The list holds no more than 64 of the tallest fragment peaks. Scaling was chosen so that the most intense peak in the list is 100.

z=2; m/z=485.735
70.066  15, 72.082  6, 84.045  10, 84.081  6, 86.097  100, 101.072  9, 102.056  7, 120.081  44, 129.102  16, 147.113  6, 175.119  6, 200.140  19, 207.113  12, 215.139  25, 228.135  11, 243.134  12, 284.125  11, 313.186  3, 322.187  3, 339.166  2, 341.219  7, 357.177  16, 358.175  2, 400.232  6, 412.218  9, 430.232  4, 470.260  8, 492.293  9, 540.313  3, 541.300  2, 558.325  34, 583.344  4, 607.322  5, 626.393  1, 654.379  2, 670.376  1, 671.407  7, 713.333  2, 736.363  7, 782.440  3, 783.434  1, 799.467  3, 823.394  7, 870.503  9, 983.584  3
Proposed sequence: FSEDGIFR, probability 99%
Elemental formula: C44H63N11O14 | Explained intensity: 44% | Cleavages seen: 6 of 7 | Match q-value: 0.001 | Order not fixed by the main ion series: G5-I6
Fragment matches: 86.097: imm L/I, 120.081: imm F, 207.113: a2, 84.045: imm E-H2O, 492.293: y4, 736.363: y6, 102.056: imm E, 823.394: y7, 175.119: y1, 607.322: y5, 322.187: y2

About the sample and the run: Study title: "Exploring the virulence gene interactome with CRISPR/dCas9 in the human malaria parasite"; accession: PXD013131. Source species: Plasmodium falciparum 3D7. The peptides come from proteins digested with trypsin. Instrument: Q Exactive HF-X; fragmentation: HCD.